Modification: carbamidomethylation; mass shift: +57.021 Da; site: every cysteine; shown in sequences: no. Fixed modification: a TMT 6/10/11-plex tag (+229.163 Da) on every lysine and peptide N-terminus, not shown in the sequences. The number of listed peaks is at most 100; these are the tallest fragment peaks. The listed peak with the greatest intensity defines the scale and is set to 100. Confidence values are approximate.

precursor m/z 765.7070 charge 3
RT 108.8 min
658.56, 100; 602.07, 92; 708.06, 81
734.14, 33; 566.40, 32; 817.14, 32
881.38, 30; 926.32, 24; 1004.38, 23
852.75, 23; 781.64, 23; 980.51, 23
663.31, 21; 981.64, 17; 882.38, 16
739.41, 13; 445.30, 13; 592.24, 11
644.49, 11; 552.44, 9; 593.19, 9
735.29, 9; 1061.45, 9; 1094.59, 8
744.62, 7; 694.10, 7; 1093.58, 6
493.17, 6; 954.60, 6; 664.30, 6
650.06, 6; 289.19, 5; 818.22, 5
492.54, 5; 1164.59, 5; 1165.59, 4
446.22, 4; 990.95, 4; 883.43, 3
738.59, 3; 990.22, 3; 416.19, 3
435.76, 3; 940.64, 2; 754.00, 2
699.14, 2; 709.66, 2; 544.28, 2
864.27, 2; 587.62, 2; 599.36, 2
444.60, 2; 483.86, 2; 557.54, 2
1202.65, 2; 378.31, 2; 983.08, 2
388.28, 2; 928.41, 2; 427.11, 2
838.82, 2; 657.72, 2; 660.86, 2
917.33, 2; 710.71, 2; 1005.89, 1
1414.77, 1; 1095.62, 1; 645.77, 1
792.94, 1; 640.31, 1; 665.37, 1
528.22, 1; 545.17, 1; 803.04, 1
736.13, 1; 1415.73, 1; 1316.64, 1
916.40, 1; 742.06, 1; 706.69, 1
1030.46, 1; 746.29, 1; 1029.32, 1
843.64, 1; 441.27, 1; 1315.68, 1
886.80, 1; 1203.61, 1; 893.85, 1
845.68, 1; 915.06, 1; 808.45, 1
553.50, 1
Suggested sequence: ADSHDDNFAIVFAAM(ox)GVNR, probability 99%
Modified residues: oxidation on M15
Chemical formula: C96[13C]4H152N27[15N]O32S
Calculated mass: 2294.0953 Da
Precursor mass error: +1.7 ppm
Matched intensity: 79%
Organism: Paratrimastix pyriformis
Order taken from the database: A1-D2, S3-D6, N7-F8
Fragment ions: {"289.19": "y2", "445.30": "y4", "592.24": "y5", "663.31": "y6", "734.14": "y7", "881.38": "y8", "980.51": "y9", "1093.58": "y10", "1164.59": "y11", "940.64": "y17^2", "416.19": "b2", "435.76": "b6^2", "566.40": "b8^2", "602.07": "b9^2", "658.56": "b10^2", "708.06": "b11^2", "781.64": "b12^2", "817.14": "b13^2", "852.75": "b14^2", "926.32": "b15^2", "954.60": "b16^2", "1004.38": "b17^2", "1061.45": "b18^2", "446.22": "y4 M+1", "664.30": "y6 M+1", "735.29": "y7 M+1", "882.38": "y8 M+1", "981.64": "y9 M+1", "1165.59": "y11 M+1"}

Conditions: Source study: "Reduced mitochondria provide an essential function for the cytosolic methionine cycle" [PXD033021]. This sample is of Paratrimastix pyriformis origin. Sample details: material: cells; tmt channels: differential centrifugation subcellular fractions (LOPIT). Protein cleavage by trypsin. Instrument: Orbitrap Fusion (fragmentation by CID). Fragment tolerance: 0.5 m/z.